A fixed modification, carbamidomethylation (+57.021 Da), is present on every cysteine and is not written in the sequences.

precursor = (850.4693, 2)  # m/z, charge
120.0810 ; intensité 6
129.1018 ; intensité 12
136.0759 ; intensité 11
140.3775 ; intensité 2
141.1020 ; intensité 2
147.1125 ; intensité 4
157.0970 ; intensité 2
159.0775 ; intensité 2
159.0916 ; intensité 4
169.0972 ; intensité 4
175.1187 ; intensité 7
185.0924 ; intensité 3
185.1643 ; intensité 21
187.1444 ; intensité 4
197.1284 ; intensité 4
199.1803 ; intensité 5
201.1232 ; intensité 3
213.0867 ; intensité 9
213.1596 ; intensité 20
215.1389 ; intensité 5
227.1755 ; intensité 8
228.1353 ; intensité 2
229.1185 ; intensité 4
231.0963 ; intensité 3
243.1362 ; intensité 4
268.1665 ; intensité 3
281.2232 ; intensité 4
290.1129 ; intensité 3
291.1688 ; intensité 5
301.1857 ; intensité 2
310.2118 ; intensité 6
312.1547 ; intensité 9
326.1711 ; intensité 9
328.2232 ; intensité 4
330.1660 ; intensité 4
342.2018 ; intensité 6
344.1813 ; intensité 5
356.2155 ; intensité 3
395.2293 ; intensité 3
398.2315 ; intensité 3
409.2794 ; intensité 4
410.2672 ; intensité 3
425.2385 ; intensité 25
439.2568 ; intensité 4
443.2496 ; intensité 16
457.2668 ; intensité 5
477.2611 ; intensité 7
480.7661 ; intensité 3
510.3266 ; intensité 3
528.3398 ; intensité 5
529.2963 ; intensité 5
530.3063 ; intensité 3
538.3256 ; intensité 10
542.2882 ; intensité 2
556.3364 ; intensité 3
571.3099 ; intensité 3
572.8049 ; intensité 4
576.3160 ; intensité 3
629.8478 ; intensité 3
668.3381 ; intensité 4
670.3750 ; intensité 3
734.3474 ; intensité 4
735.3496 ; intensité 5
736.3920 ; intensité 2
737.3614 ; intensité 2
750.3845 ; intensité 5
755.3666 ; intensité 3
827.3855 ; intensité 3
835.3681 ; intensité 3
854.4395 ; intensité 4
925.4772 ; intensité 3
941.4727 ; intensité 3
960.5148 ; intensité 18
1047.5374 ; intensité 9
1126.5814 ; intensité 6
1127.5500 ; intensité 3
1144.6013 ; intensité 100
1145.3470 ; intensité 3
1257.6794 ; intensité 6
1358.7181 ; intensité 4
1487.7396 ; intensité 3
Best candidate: LVETLPSPLCISVSGK
Est. probability: 0.99
Alternative assignments: nothing close
PTMs: only the fixed ones; Elemental formula: C75H130N18O24S; Mass error: +0.8 ppm; Cleavages seen: 10 of 15; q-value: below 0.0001; From protein: histidine kinase (BATR1942_04760, A0ABM5LVL5)
Peak assignments:
* 129.1018 = y1-H2O
* 147.1125 = y1
* 157.0970 = internal PS-CO
* 185.0924 = internal PS
* 185.1643 = a2
* 187.1444 = internal TL-CO
* 197.1284 = internal TL-H2O
* 201.1232 = internal IS
* 213.0867 = internal ET-H2O
* 213.1596 = b2
* 215.1389 = internal TL
* 229.1185 = internal VE
* 231.0963 = internal ET
* 291.1688 = y3
* 312.1547 = internal VET-H2O
* 326.1711 = internal ETL-H2O
* 330.1660 = internal VET
* 342.2018 = b3
* 344.1813 = internal ETL
* 395.2293 = internal LPSP
* 425.2385 = b4-H2O
* 443.2496 = b4
* 477.2611 = y5
* 480.7661 = y9²⁺
* 528.3398 = a5
* 538.3256 = b5-H2O
* 556.3364 = b5
* 572.8049 = y11²⁺
* 668.3381 = internal PSPLCI
* 750.3845 = y7
* 960.5148 = y9
* 1047.5374 = y10
* 1126.5814 = y11-H2O
* 1144.6013 = y11
* 1257.6794 = y12
* 1358.7181 = y13

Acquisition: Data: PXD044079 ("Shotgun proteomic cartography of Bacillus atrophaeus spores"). Sample from Bacillus atrophaeus ATCC 9372. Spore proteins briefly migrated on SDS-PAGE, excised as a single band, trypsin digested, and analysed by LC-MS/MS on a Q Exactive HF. The sample: strain: ATCC 9372; material: spores; extract: SDS-PAGE single band, trypsin digest. The protein sample was treated with trypsin for digestion. The instrument used was Q Exactive HF.